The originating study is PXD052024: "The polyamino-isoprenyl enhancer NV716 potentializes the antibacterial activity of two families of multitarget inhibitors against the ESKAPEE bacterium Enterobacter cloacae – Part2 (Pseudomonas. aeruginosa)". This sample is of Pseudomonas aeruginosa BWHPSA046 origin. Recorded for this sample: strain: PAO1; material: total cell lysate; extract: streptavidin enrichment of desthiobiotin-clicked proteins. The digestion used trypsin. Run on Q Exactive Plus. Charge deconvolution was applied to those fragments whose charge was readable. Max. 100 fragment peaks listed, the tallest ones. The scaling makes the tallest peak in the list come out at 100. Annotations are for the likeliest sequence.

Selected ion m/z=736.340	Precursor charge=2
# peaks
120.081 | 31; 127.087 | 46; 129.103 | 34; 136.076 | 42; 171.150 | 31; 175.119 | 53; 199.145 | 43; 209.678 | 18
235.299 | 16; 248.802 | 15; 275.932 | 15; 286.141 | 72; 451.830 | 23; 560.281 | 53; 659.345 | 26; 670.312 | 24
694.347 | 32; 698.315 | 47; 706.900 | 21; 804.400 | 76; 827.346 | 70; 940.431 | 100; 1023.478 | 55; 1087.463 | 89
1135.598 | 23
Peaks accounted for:
* 175.119 = y1 +R
* 698.315 = y6
* 827.346 = y7 +E
* 940.431 = y8 +L
* 1087.463 = y9 +M(+15.99)
* 286.141 = b3 +ADV
* 1023.478 = y9-CH4SO
* 171.150 = VV-CO internal
* 199.145 = VV internal
* 136.076 = Imm-Y
Top candidate: ADVVM(+15.99)LESTYGDR (99%)
Modified residues: oxidation on M5; Elemental formula: C61H98N16O24S; Calculated monoisotopic mass: 1470.6661 Da; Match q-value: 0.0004; Neutral mass: 1470.665 Da